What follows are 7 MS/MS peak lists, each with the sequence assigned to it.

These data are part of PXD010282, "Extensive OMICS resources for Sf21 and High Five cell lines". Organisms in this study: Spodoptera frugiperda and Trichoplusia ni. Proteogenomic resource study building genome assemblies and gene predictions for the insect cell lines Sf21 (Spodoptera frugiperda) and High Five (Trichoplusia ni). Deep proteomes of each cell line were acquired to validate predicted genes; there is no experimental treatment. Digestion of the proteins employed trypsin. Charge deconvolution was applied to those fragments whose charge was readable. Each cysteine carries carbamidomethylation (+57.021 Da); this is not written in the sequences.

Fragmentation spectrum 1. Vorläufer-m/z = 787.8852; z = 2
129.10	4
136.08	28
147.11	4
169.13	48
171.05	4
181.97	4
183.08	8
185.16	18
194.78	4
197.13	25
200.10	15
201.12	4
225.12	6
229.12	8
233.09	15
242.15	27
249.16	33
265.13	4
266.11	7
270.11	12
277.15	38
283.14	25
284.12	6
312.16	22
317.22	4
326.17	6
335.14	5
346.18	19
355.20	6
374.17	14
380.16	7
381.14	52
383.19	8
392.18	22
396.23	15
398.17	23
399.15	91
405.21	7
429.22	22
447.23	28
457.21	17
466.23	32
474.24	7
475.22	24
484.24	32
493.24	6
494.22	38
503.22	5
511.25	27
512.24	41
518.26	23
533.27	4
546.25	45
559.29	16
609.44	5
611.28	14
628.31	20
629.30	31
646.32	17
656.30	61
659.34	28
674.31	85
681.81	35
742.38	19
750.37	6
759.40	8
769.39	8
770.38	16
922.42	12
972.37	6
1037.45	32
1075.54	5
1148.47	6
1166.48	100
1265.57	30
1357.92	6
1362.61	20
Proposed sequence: VLPVEDGDTEEIMK (99%)
Intensity explained: 17% | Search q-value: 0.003 | Protein: aralkylamine N-acetyltransferase (LOC113495680, A0A7E5VPU5) | Neutral mass: 1573.756 Da | Order taken from the database: V1-L2, G7-D8, T9-M13
Marked peaks: 129.10 y1-18 | 147.11 y1 | 185.16 a2 | 681.81 y12^2+ | 750.37 y6 | 922.42 y8 | 1037.45 y9 | 1148.47 y10-18 | 1166.48 y10 | 1265.57 y11 | 1362.61 y12

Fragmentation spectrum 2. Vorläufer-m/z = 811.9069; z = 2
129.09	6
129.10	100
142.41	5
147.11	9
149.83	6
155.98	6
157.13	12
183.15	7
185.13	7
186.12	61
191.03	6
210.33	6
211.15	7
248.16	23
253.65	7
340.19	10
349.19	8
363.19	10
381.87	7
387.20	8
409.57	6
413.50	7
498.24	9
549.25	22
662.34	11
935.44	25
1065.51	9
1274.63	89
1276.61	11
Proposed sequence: YGKPLESWIADDTK (99%)
Intensity explained: 63% | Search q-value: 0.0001 | Neutral mass: 1621.799 Da | Order taken from the database: Y1-K3, P4-E6, S7-W8, A10-D11
Marked peaks: 129.10 y1-18 | 147.11 y1 | 248.16 y2 | 340.19 internal PLE | 349.19 b3 | 363.19 y3 | 387.20 internal SWI | 549.25 y5 | 662.34 y6 | 935.44 y8 | 1274.63 y11

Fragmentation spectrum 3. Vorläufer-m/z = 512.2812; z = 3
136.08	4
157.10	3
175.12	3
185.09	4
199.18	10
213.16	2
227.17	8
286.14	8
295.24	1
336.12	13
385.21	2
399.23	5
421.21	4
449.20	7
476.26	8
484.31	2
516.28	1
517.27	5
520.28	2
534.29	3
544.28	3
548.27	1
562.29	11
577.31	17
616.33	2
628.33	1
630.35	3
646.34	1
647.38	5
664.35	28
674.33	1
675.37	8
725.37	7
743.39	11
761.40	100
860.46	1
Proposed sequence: LLYGDLVPSTGMIR (99%)
Intensity explained: 88% | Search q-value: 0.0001 | Neutral mass: 1533.822 Da | Order taken from the database: Y3-D5, G11-I13
Marked peaks: 136.08 imm. Y | 157.10 internal PS-28 | 175.12 y1 | 185.09 internal PS | 199.18 a2 | 213.16 internal LV | 227.17 b2 | 286.14 internal GDL | 336.12 internal YGD | 385.21 internal GDLV | 449.20 internal LYGD | 476.26 y4 | 534.29 a5 | 544.28 b5-18 | 562.29 b5 | 577.31 y5 | 646.34 y6-18 | 647.38 a6 | 664.35 y6 | 675.37 b6 | 743.39 y7-18 | 761.40 y7 | 860.46 y8

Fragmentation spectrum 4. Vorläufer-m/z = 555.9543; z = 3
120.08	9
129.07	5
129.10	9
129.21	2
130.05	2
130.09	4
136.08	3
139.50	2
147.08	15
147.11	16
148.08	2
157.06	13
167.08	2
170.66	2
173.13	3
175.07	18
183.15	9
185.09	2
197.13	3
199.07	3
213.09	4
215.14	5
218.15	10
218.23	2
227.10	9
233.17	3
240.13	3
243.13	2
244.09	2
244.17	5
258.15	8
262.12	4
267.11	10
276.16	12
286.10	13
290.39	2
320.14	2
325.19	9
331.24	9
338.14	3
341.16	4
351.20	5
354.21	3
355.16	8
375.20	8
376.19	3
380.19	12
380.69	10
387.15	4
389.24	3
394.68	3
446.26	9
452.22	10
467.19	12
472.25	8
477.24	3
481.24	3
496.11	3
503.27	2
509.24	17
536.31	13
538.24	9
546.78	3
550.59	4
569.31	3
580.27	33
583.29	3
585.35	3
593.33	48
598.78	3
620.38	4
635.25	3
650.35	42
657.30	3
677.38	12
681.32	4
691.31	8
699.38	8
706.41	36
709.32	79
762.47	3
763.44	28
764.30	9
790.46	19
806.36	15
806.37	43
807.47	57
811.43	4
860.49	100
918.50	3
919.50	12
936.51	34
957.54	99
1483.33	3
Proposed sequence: LEHEAEPPINFLEK (99%)
Intensity explained: 57% | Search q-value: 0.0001 | Protein: STAGA complex 65 subunit gamma-like (LOC113503060, A0A7E5WIR3) | Neutral mass: 1664.841 Da | Order taken from the database: L1-E2
Marked peaks: 120.08 imm. F | 129.10 y1-18 | 130.09 y1-17 | 147.11 y1 | 215.14 a2 | 227.10 internal EP | 243.13 b2 | 258.15 y2-18 | 262.12 internal NF | 267.11 internal EH | 276.16 y2 | 325.19 internal PIN | 355.16 b6^2+ | 375.20 internal INF | 380.19 b3 | 389.24 y3 | 394.68 b7-18^2+ | 452.22 b8^2+ | 467.19 internal EHEA | 472.25 internal PINF | 481.24 a4 | 509.24 b4 | 536.31 y4 | 569.31 internal PPINF | 580.27 b5 | 650.35 y5 | 681.32 a6 | 691.31 b6-18 | 709.32 b6 | 763.44 y6 | 806.37 b7 | 860.49 y7 | 957.54 y8

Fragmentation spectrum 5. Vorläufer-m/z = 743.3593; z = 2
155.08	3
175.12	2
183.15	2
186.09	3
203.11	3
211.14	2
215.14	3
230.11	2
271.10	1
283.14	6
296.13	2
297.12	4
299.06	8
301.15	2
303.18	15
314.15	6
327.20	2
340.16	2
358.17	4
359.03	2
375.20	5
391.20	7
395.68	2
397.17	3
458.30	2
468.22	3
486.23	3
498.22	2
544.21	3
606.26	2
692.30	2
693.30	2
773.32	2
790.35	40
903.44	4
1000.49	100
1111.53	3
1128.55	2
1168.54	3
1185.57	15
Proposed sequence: ATQGQPLPSGMDQR (99%)
Intensity explained: 83% | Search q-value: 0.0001 | Protein: TOM1-like protein 2 isoform X1 (LOC113501331, A0A7E5WC14) | Neutral mass: 1484.704 Da | Order taken from the database: A1-Q3, G10-D12
Marked peaks: 155.08 b2-18 | 175.12 y1 | 183.15 internal PL-28 | 186.09 internal QG | 211.14 internal PL | 230.11 internal TQ | 283.14 b3-18 | 301.15 b3 | 303.18 y2 | 314.15 internal QGQ | 340.16 b4-18 | 358.17 b4 | 395.68 y7^2+ | 468.22 b5-18 | 486.23 b5 | 606.26 y5 | 693.30 y6 | 773.32 y7-17 | 790.35 y7 | 903.44 y8 | 1000.49 y9 | 1111.53 y10-17 | 1128.55 y10 | 1168.54 y11-17 | 1185.57 y11

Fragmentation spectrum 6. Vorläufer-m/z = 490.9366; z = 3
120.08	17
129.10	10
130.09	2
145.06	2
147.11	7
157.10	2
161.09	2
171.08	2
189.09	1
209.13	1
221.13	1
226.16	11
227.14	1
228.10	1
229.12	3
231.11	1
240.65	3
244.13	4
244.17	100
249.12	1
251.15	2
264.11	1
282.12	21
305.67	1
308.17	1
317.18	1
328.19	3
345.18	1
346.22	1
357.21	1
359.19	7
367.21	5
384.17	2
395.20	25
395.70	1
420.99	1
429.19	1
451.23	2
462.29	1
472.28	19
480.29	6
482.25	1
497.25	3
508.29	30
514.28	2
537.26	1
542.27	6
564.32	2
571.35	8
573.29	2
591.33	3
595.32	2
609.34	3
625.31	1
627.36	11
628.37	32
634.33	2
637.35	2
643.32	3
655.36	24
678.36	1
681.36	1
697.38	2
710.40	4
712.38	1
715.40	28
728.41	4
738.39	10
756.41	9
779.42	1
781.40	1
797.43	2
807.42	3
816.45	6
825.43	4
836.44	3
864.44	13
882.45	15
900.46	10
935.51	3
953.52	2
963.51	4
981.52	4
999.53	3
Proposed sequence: SGHILFTSGVIDPK (99%)
Intensity explained: 83% | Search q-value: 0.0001 | Neutral mass: 1469.788 Da | Order taken from the database: S1-G2
Marked peaks: 120.08 imm. F | 129.10 y1-18 | 130.09 y1-17 | 145.06 b2 | 147.11 y1 | 157.10 internal GV | 161.09 internal TS-28 | 171.08 internal TS-18 | 189.09 internal TS | 221.13 internal FT-28 | 226.16 y2-18 | 227.14 y2-17 | 229.12 internal ID | 231.11 internal FT-18 | 244.17 y2 | 249.12 internal FT | 251.15 internal HI | 264.11 b3-18 | 282.12 b3 | 308.17 internal GHI | 328.19 internal VID | 345.18 internal TSGV | 357.21 internal SGVI | 359.19 y3 | 367.21 a4 | 395.20 b4 | 472.28 y4 | 480.29 a5 | 508.29 b5 | 571.35 y5 | 627.36 a6 | 628.37 y6 | 637.35 b6-18 | 655.36 b6 | 697.38 y7-18 | 715.40 y7 | 728.41 a7 | 738.39 b7-18 | 756.41 b7 | 816.45 y8 | 825.43 b8-18 | 882.45 b9-18 | 900.46 b9 | 981.52 b10-18 | 999.53 b10

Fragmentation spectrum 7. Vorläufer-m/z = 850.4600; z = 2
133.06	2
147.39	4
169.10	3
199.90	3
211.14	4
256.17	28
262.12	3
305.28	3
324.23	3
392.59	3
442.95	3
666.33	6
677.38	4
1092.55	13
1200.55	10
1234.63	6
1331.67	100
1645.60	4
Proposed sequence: AALLPAATNAEAAAAFAR (90%)
Intensity explained: 83% | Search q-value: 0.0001 | Protein: Phosphatidylinositol 4-phosphate 3-kinase C2 domain-containing subunit alpha isoform X1 (LOC113507614, A0A7E5X1F8) | Neutral mass: 1698.905 Da | Order taken from the database: A1-L3, T8-E11, A12-R18
Marked peaks: 169.10 internal PA | 211.14 internal LP | 256.17 b3 | 324.23 internal LLP | 666.33 y14^2+ | 677.38 y7 | 1092.55 y11 | 1234.63 y13 | 1331.67 y14